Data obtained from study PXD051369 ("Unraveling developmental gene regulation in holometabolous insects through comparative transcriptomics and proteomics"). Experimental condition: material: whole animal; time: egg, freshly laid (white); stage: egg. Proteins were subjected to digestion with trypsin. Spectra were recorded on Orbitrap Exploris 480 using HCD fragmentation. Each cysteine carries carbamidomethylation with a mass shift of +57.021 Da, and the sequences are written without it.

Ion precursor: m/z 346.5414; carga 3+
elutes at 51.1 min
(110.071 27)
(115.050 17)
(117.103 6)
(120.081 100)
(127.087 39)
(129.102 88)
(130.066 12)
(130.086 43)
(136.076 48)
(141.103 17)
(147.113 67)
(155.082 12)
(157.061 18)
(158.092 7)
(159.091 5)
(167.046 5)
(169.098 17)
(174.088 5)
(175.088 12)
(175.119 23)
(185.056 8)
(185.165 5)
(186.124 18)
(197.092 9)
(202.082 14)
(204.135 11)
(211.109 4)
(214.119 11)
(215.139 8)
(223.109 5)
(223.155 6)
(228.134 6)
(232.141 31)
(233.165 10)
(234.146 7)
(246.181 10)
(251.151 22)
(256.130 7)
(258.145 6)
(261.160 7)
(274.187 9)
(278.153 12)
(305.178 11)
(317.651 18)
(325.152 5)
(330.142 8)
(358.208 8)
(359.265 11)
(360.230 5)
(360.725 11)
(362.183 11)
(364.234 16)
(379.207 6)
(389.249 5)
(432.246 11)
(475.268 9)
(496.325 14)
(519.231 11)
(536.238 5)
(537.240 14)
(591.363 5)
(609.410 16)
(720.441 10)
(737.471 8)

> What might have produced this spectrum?
SNVQLHLVK [0.99]

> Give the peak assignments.
mz,ion
110.071,immonium H
129.102,y_1-H2O
130.086,y_1-NH3
147.113,y_1
174.088,a_2
185.056,b_2-NH3
202.082,b_2
246.181,y_2
359.265,y_3
360.725,y_6-NH3^2
364.234,int. LHL
379.207,int. QLH
496.325,y_4
609.410,y_5
720.441,y_6-NH3
737.471,y_6

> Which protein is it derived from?
Arrestin C-terminal-like domain-containing protein (A0A8R1WJ52), residues 209 to 217.

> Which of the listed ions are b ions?
b2.

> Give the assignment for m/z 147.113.
The m/z 147.113 peak is y_1, meaning the last residue (K), charge 1+.